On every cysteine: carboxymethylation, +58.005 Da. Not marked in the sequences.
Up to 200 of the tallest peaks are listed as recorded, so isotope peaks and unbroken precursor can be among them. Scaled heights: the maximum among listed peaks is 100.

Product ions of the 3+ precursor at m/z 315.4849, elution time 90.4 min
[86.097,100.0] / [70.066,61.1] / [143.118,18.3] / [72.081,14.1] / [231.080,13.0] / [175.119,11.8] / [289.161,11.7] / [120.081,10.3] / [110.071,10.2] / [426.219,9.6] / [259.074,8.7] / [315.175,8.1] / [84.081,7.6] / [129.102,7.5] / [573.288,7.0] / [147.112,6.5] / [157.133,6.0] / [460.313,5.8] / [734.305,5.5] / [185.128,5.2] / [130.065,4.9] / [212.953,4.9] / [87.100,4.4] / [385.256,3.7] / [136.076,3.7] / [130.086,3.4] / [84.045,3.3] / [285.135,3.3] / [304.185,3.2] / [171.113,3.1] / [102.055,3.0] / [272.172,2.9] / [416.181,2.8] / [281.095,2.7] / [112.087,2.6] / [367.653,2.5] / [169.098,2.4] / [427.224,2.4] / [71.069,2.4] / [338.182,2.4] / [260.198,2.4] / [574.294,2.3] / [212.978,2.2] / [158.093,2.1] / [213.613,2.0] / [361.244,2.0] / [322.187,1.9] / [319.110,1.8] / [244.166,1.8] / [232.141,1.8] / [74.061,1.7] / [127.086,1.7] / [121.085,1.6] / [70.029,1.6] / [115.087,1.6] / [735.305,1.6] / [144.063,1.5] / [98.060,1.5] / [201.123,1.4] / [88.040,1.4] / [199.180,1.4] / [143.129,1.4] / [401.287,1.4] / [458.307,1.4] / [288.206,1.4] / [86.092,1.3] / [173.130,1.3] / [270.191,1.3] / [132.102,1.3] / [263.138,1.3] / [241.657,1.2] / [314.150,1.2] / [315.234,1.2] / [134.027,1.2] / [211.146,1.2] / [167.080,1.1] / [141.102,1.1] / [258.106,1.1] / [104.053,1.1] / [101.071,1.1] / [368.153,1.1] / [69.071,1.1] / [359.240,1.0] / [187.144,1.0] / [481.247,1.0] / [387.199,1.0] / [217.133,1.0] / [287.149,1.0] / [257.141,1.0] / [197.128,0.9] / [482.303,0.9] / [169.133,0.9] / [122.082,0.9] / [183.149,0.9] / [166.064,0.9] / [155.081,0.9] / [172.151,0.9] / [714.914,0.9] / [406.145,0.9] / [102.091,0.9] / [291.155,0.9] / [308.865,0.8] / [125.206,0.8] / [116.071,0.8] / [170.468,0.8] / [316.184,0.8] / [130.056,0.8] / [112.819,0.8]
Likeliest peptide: LPCFHGGR [very strong]
Modifications: only the fixed ones
Molecular formula: C41H61N13O11S
Mass error: -0.6 ppm
From protein: Contactin-associated protein 1 (CNTNAP1, U3F7V4)
Organism: Callithrix jacchus
Measured neutral mass: 943.433 Da
Ion assignments: 70.066 is Imm-P, 71.069 is Imm-P+i, 86.097 is Imm-L/I, 87.100 is Imm-L/I+i, 110.071 is Imm-H, 112.087 is Imm-R-NH3, 120.081 is Imm-F, 121.085 is Imm-F+i, 158.093 is y1-NH3, 175.119 is y1, 183.149 is a2, 211.146 is b2, 213.613 is y4(2+), 231.080 is internal PC-CO, 232.141 is y2, 257.141 is internal FH-CO, 259.074 is internal PC, 285.135 is internal FH, 287.149 is y5(2+), 289.161 is y3, 367.653 is y6(2+), 368.153 is y6(2+)+i, 406.145 is internal PCF, 416.181 is y7(2+), 426.219 is y4, 427.224 is y4+i, 573.288 is y5, 574.294 is y5+i, 734.305 is y6, 735.305 is y6+i

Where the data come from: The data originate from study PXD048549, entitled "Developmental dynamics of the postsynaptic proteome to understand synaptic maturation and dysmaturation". Species in the dataset: Callithrix jacchus and Mus musculus. Sample details: health: normal; time: adult; extract: postsynaptic density fraction. The digesting enzyme was trypsin. The peptide ions were fragmented by HCD; the mass spectrometer was Q Exactive HF-X.